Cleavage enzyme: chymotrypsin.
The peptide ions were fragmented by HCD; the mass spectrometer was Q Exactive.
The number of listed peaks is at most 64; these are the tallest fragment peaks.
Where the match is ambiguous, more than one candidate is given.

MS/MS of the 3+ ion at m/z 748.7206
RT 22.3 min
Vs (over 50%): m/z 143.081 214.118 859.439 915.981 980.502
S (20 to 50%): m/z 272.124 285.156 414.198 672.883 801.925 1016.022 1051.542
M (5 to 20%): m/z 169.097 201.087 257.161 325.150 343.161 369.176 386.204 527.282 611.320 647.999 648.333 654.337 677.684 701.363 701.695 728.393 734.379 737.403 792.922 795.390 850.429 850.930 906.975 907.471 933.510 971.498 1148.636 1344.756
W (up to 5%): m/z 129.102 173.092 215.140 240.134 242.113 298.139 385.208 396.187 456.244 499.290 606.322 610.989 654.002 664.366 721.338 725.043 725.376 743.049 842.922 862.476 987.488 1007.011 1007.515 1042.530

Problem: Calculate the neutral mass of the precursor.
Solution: It comes to 2243.140 Da, via (m/z − 1.00728) × 3.

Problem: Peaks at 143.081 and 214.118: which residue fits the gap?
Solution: The two peaks differ by 71.037; this matches alanine (A), residue mass 71.037.

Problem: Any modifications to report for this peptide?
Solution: No, none to report.

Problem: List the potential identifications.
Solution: AAAAEIDEEPVSKAKQSRSEK - 99%

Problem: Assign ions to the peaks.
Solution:
y1-H2O: 129.102
b2: 143.081
y3-H2O 2+: 173.092
int. AE: 201.087
b3: 214.118
a4: 257.161
int. AAE: 272.124
b4: 285.156
int. AAAE: 343.161
int. AAEI: 385.208
a5: 386.204
b5-H2O: 396.187
b5: 414.198
a6: 499.290
b6: 527.282
y5: 606.322
y12-NH3 2+: 664.366
y12 2+: 672.883
y18 3+: 677.684
y19 3+: 701.363
y19 3+ isotope: 701.695
y20 3+: 725.043
y20 3+ isotope: 725.376
y13-H2O 2+: 728.393
y6: 734.379
y13 2+: 737.403
parent-NH3 3+: 743.049
y14-H2O 2+: 792.922
y14 2+: 801.925
y15-H2O 2+: 850.429
y15-NH3 2+: 850.930
y15 2+: 859.439
y7: 862.476
y16-H2O 2+: 906.975
y16-NH3 2+: 907.471
y16 2+: 915.981
y8: 933.510
y17-H2O 2+: 971.498
y17 2+: 980.502
y18-H2O 2+: 1007.011
y18-NH3 2+: 1007.515
y18 2+: 1016.022
y19-H2O 2+: 1042.530
y19 2+: 1051.542
y10: 1148.636
y12: 1344.756